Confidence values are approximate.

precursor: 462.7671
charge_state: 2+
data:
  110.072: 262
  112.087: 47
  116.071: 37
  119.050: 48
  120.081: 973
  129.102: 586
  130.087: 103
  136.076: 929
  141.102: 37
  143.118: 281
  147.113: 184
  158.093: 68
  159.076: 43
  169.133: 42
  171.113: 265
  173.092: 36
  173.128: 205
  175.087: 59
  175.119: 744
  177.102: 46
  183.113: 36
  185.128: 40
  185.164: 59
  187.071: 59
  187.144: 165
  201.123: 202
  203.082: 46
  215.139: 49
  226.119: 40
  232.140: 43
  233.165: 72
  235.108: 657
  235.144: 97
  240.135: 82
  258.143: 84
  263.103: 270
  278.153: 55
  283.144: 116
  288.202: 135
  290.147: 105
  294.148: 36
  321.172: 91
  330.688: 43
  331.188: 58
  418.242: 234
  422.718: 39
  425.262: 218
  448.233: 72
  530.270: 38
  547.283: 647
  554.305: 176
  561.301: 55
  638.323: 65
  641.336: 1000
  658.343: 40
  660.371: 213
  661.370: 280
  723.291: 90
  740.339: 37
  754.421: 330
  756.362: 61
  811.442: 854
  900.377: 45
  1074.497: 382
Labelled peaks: y1 +R 175.119, y2 +I 288.202, y3 +H 425.262, y4 +E 554.305, y5 +S 641.336, y5²⁺ 321.172, y6 +L 754.421, y7 +G 811.442, b2 +LG 171.113, y1-NH3 158.093, a2 143.118, internal GLS-H2O 240.135, internal GLS 258.143, Imm-H 110.072, Imm-R-NH3 112.087
Peptide call: LGLSEHIR - almost certain
Mods: none
Chemical formula: C40H69N13O12
Precursor error: +0.8 ppm
Explained intensity: 37%
Bond coverage: 7 of 7
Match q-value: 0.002
Protein: NADP-dependent oxidoreductase domain-containing protein (LOC100826498, A0A0Q3PQ32)
Taxon: Brachypodium distachyon
Neutral mass: 923.520 Da

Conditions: Source species: Brachypodium distachyon. Sample conditions: material: leaf; health: healthy; extract: co-immunoprecipitation eluate, in-gel trypsin digest. The digest was prepared with trypsin. Acquisition instrument: Q Exactive HF. Peaks come from MaxQuant's processed lists, in which most multiply charged fragments are given as 1+.